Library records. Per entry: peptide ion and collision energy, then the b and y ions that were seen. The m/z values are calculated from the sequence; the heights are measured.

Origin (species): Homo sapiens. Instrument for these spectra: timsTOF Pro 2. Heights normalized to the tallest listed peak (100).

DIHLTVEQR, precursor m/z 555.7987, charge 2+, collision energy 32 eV
303.178 = 79.2 (y2) / 366.177 = 89.3 (b3) / 432.220 = 100.0 (y3) / 479.261 = 62.2 (b4) / 531.289 = 59.7 (y4)
580.309 = 43.2 (b5) / 632.336 = 61.2 (y5) / 745.420 = 61.2 (y6) / 882.479 = 28.1 (y7)

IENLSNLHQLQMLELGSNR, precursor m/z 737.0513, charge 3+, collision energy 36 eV
243.134 = 44.3 (b2) / 289.162 = 43.5 (y2) / 357.177 = 59.6 (b3) / 376.194 = 31.3 (y3) / 433.215 = 97.4 (y4)
461.243 = 58.3 (b8^2) / 470.261 = 51.3 (b4) / 525.272 = 61.3 (b9^2) / 546.299 = 79.2 (y5) / 557.293 = 100.0 (b5)
581.814 = 66.1 (b10^2) / 644.838 = 70.8 (y11^2) / 645.844 = 84.3 (b11^2) / 671.336 = 25.7 (b6) / 675.342 = 75.2 (y6)
711.364 = 56.9 (b12^2) / 713.367 = 30.4 (y12^2) / 767.906 = 48.7 (b13^2) / 784.420 = 33.5 (b7) / 788.426 = 30.0 (y7)
826.930 = 57.8 (y14^2) / 832.427 = 63.0 (b14^2) / 870.446 = 61.3 (y15^2) / 919.467 = 35.6 (y8) / 921.479 = 10.9 (b8)
926.989 = 41.3 (y16^2) / 984.010 = 33.0 (y17^2) / 1047.525 = 46.5 (y9) / 1048.531 = 60.0 (y18^2) / 1049.537 = 67.4 (b9)
1160.609 = 14.8 (y10) / 1162.621 = 18.3 (b10) / 1288.668 = 45.2 (y11) / 1290.680 = 4.8 (b11) / 1421.721 = 42.6 (b12)
1425.727 = 30.9 (y12)

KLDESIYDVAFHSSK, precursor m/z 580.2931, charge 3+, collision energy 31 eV
321.177 = 40.1 (y3) / 357.213 = 76.6 (b3) / 388.208 = 29.5 (y7^2) / 458.236 = 40.1 (y4) / 482.735 = 100.0 (b8^2)
486.256 = 22.2 (b4) / 527.254 = 45.3 (y9^2) / 573.288 = 26.4 (b5) / 605.304 = 38.6 (y5) / 676.341 = 39.8 (y6)
686.372 = 40.7 (b6) / 749.346 = 57.1 (y13^2) / 753.367 = 28.6 (b13^2) / 775.410 = 24.0 (y7) / 796.883 = 34.6 (b14^2)
805.888 = 57.5 (y14^2) / 849.435 = 24.9 (b7) / 890.437 = 16.1 (y8) / 964.462 = 32.5 (b8) / 1053.500 = 24.3 (y9)
1063.531 = 37.4 (b9) / 1166.584 = 26.1 (y10) / 1281.636 = 15.8 (b11)

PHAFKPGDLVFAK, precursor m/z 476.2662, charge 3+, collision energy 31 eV
235.119 = 64.4 (b2) / 306.156 = 66.8 (b3) / 365.218 = 34.2 (y3) / 423.740 = 82.9 (y8^2) / 425.714 = 100.0 (b8^2)
453.224 = 72.7 (b4) / 482.256 = 65.9 (b9^2) / 487.787 = 51.7 (y9^2) / 577.371 = 61.5 (y5) / 596.840 = 99.5 (y11^2)
749.419 = 78.5 (y7) / 846.472 = 46.3 (y8) / 963.505 = 25.9 (b9) / 974.567 = 41.5 (y9) / 1121.635 = 66.8 (y10)

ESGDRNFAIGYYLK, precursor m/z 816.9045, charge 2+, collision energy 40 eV
260.197 = 100.0 (y2) / 423.260 = 41.8 (y3) / 586.324 = 45.8 (y4) / 643.345 = 71.5 (y5) / 756.429 = 39.4 (y6)
827.466 = 34.1 (y7) / 877.380 = 12.9 (b8) / 990.464 = 48.6 (b9) / 1047.485 = 47.8 (b10) / 1373.612 = 22.9 (b12)
1486.696 = 32.5 (b13)